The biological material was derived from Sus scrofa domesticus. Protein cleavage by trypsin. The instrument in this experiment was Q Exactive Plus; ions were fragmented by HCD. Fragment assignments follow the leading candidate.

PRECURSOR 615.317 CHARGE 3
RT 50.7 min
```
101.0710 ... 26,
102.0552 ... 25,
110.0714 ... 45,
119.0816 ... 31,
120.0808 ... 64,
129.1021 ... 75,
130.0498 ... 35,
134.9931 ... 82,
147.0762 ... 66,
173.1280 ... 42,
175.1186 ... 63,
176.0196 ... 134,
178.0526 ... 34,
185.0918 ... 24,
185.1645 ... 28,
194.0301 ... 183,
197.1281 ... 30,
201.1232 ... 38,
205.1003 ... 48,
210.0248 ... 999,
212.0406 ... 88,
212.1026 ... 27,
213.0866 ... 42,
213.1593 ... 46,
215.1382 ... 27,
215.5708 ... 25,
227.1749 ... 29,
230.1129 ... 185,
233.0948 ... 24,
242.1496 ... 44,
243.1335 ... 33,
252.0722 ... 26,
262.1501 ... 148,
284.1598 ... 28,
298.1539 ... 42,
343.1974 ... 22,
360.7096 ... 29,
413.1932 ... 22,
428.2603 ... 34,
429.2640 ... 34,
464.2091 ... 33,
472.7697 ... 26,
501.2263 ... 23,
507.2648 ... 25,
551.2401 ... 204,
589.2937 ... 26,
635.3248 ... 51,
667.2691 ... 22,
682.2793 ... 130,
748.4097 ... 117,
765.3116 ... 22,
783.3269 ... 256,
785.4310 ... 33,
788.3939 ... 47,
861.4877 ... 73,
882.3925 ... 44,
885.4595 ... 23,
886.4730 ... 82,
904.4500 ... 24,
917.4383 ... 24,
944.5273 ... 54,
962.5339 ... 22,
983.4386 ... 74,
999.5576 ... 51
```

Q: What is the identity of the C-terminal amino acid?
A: R = arginine.

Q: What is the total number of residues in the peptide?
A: Residue count: 16.

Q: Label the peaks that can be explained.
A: 175.1186 -> y1 +R, 262.1501 -> y2 +S, 464.2091 -> y4 +SD, 551.2401 -> y5 +S, 682.2793 -> y6 +M, 783.3269 -> y7 +T, 882.3925 -> y8 +V, 983.4386 -> y9 +T, 242.1496 -> b2 +LQ, 507.2648 -> b4 +QH, 635.3248 -> b5 +Q, 748.4097 -> b6 +L, 861.4877 -> b7 +I, 962.5339 -> b8 +T, 765.3116 -> y7-H2O, 944.5273 -> b8-H2O, 472.7697 -> b8-H2O++, 101.0710 -> immonium Q, 110.0714 -> immonium H

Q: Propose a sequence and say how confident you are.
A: LQQHQLITVTMSSDSR [near certain, 99%]